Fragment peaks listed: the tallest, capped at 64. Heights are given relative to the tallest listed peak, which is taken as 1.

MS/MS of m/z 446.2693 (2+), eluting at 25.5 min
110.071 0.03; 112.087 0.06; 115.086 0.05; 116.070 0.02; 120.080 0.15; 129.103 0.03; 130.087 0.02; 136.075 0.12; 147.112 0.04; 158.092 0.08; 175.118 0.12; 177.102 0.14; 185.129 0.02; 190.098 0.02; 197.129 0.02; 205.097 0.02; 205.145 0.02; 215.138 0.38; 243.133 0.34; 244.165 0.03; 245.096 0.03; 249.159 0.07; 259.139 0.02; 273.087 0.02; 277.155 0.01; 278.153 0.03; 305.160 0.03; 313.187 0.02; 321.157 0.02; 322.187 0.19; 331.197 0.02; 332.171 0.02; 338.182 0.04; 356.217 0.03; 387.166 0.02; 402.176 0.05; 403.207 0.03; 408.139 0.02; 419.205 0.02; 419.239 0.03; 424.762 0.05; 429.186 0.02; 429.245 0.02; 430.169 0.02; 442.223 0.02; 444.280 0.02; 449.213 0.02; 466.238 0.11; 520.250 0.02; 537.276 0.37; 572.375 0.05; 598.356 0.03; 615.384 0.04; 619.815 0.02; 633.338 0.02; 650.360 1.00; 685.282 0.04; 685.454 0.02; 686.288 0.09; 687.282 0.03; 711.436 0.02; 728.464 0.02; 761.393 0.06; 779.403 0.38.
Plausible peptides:
#1 YLK[Carbamyl]LSPK, possible
Observed mass: 890.524 Da
Peak annotations:
110.071 0.03 [unassigned]; 112.087 0.06 [unassigned]; 115.086 0.05 [unassigned]; 116.070 0.02 [unassigned]; 120.080 0.15 [unassigned]; 129.103 0.03 [y1-H2O]; 130.087 0.02 [y1-NH3]; 136.075 0.12 [Y immonium]; 147.112 0.04 [y1]; 158.092 0.08 [unassigned]; 175.118 0.12 [unassigned]; 177.102 0.14 [unassigned]; 185.129 0.02 [unassigned]; 190.098 0.02 [unassigned]; 197.129 0.02 [unassigned]; 205.097 0.02 [unassigned]; 205.145 0.02 [unassigned]; 215.138 0.38 [unassigned]; 243.133 0.34 [unassigned]; 244.165 0.03 [y2]; 245.096 0.03 [unassigned]; 249.159 0.07 [a2]; 259.139 0.02 [b2-H2O]; 273.087 0.02 [unassigned]; 277.155 0.01 [b2]; 278.153 0.03 [unassigned]; 305.160 0.03 [unassigned]; 313.187 0.02 [y3-H2O]; 321.157 0.02 [unassigned]; 322.187 0.19 [unassigned]; 331.197 0.02 [y3]; 332.171 0.02 [unassigned]; 338.182 0.04 [unassigned]; 356.217 0.03 [y6-NH3 2+]; 387.166 0.02 [unassigned]; 402.176 0.05 [unassigned]; 403.207 0.03 [unassigned]; 408.139 0.02 [unassigned]; 419.205 0.02 [unassigned]; 419.239 0.03 [unassigned]; 424.762 0.05 [unassigned]; 429.186 0.02 [unassigned]; 429.245 0.02 [unassigned]; 430.169 0.02 [unassigned]; 442.223 0.02 [unassigned]; 444.280 0.02 [y4]; 449.213 0.02 [unassigned]; 466.238 0.11 [unassigned]; 520.250 0.02 [unassigned]; 537.276 0.37 [unassigned]; 572.375 0.05 [unassigned]; 598.356 0.03 [y5-NH3]; 615.384 0.04 [y5]; 619.815 0.02 [unassigned]; 633.338 0.02 [unassigned]; 650.360 1.00 [unassigned]; 685.282 0.04 [unassigned]; 685.454 0.02 [unassigned]; 686.288 0.09 [unassigned]; 687.282 0.03 [unassigned]; 711.436 0.02 [y6-NH3]; 728.464 0.02 [y6]; 761.393 0.06 [unassigned]; 779.403 0.38 [unassigned].

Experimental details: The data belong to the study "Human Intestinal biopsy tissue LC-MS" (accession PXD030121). The biological material was derived from Homo sapiens. Proteomic analysis of colon biopsy tissue from ulcerative colitis patients, comparing responders and non-responders to infliximab, and severe versus mild disease without infliximab history. The aim is to identify candidate drug targets and predictors of non-response to infliximab. The sample: material: colon biopsy tissue; clinical group: severe ulcerative colitis; treatment: none (no infliximab history). The sample was digested using trypsin. Instrument = Orbitrap Exploris 480; fragmentation = HCD.